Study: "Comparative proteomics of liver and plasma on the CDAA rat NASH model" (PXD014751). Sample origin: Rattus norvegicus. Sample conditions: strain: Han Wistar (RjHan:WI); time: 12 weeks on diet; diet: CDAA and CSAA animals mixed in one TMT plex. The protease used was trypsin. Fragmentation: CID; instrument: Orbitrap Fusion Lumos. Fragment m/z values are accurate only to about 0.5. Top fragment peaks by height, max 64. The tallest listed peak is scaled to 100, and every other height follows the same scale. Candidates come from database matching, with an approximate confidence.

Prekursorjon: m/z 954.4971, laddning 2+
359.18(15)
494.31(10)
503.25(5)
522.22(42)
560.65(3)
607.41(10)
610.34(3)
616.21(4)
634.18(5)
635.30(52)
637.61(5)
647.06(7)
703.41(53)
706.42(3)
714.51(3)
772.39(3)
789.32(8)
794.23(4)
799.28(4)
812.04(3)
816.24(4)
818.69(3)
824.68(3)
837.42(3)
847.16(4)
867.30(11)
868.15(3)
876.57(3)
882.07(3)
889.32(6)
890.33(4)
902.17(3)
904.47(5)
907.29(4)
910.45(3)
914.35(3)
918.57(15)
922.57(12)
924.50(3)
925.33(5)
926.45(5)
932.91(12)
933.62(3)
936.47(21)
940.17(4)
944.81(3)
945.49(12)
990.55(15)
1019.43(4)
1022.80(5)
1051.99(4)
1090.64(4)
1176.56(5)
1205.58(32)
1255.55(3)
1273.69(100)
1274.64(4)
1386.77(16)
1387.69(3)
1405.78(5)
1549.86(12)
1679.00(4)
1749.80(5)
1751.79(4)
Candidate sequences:
  [TMT6plex]-EYLPGETADSLGLTGR | 99%
Theoretical neutral mass: 1906.9839 Da | Precursor error: -2.2 ppm | Explained intensity: 68% | Bonds covered: 11 of 15 | Protein: Cytoplasmic aconitate hydratase (Aco1, Q63270) | Position in protein: 817-832 | Organism: Rattus norvegicus | Precursor neutral mass: 1906.980 Da | Order taken from the database: G12-R16
Peak annotations: b1+ 359.18 | a2+ 494.31 | y5+ 503.25 | b2+ 522.22 | a3+ 607.41 | y6+ 616.21 | b3+ 635.30 | y7+ 703.41 | b4-H2O+ 714.51 | b5+ 789.32 | b6+ 918.57 | precursor-H2O++ 945.49 | y10+ 990.55 | b7+ 1019.43 | b8+ 1090.64 | y12+ 1176.56 | b9+ 1205.58 | y13-H2O+ 1255.55 | y13+ 1273.69 | y14+ 1386.77 | b11+ 1405.78 | y15+ 1549.86